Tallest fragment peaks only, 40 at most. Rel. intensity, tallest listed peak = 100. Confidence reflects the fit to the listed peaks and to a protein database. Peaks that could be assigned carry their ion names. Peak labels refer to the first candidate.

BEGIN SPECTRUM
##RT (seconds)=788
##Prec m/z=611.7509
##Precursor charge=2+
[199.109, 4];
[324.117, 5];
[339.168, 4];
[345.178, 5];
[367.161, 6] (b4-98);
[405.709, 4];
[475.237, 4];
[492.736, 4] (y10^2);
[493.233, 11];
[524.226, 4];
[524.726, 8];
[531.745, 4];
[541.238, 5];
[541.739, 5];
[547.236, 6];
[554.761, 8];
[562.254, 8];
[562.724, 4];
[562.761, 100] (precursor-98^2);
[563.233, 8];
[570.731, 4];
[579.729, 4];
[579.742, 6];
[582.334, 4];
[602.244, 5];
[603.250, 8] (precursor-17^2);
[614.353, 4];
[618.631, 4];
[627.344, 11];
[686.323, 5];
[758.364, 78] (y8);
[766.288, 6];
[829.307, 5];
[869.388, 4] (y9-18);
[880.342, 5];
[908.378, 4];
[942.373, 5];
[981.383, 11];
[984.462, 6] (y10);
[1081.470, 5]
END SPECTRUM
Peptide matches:
- AS[+79.9663]PEPEGEAAGK | 60%
- anything else | 40%

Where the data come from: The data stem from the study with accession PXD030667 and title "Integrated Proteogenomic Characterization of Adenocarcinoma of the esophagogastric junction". Derived from Homo sapiens. Peptides were produced with trypsin as the protease. The instrument in this experiment was autoflex.